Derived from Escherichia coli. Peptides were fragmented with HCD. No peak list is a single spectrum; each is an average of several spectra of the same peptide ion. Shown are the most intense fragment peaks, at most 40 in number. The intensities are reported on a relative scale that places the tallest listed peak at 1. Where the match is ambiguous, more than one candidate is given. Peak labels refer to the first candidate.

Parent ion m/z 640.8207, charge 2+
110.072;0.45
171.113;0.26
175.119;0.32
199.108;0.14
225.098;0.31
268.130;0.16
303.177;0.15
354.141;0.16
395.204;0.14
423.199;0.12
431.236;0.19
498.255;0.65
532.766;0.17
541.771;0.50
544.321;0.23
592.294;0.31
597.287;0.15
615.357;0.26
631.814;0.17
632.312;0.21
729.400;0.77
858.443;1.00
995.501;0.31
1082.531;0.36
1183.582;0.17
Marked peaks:
- y1, 175.119
- y2, 303.177
- y3, 431.236
- y4, 544.321
- y5, 615.357
- y6, 729.400
- y7, 858.443
- y8, 995.501
- y8++, 498.255
- y9, 1082.531
- y9++, 541.771
- y10, 1183.582
- y10++, 592.294
- b2, 199.108
- b4, 423.199
- y9-H2O++, 532.766
- b3-H2O, 268.130
- a2, 171.113
- a4, 395.204
- p-H2O++, 631.814
- p-NH3++, 632.312
- internal SH, 225.098
- internal SHE, 354.141
- imm(H), 110.072
Best candidate: PTSHENALQQR, 99%
PTMs: none; Elemental formula: C52H85N19O19; Share of listed intensity explained: 98%; Bond coverage: 10 of 10; From protein: Uncharacterized protein YjjI (yjjI, P37342); Species: Escherichia coli; Residues whose order the peaks leave open: none